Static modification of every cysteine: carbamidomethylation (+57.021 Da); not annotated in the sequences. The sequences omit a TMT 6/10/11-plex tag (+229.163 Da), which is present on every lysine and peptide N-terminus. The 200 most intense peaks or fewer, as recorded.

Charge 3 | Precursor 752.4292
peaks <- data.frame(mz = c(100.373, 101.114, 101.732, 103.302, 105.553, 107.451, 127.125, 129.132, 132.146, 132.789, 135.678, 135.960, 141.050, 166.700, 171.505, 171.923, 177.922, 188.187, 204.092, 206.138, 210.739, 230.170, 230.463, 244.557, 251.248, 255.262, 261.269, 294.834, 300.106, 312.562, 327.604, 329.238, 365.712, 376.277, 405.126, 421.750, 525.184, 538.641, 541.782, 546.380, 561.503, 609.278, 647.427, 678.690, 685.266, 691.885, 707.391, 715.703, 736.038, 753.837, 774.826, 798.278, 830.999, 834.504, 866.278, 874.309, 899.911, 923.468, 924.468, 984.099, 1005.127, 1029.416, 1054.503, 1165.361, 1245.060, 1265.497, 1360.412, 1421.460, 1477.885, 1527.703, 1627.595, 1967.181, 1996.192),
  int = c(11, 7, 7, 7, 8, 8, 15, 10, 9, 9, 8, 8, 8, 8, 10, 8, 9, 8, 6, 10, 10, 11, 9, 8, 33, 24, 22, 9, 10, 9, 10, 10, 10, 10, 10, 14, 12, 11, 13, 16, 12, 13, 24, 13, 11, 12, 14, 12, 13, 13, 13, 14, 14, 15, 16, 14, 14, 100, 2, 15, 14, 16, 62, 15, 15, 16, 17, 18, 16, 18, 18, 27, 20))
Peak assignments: 376.277 [y1 +K], 546.380 [y3 +GI], 647.427 [y4 +T], 329.238 [b1 +V], 707.391 [b4 +QYS], 923.468 [b6 +SE], 1054.503 [b7 +M], 230.170 [tag ion], 127.125 [tag reporter], 129.132 [tag reporter], 924.468 [b6 M+1]
ID: VQYSSEMLQSLITGIK, probable, 90%
Calculated mass: 2254.2649 Da
Precursor mass error: +0.4 ppm
Bond coverage: 7 of 15
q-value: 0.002
Source protein: Aminopeptidase (MGAL_10B019629, A0A8B6D196)
Stretches of unproven order: Q2-S4, S5-E6, L8-I12, G14-I15

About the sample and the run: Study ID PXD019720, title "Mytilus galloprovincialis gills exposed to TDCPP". The sample was obtained from Mytilus galloprovincialis. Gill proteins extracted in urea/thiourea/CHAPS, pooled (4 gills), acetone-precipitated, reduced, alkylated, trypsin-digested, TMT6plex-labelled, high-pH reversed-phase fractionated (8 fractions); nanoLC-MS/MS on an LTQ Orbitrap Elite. Proteins were subjected to digestion with trypsin. Instrument of acquisition: LTQ Orbitrap Elite.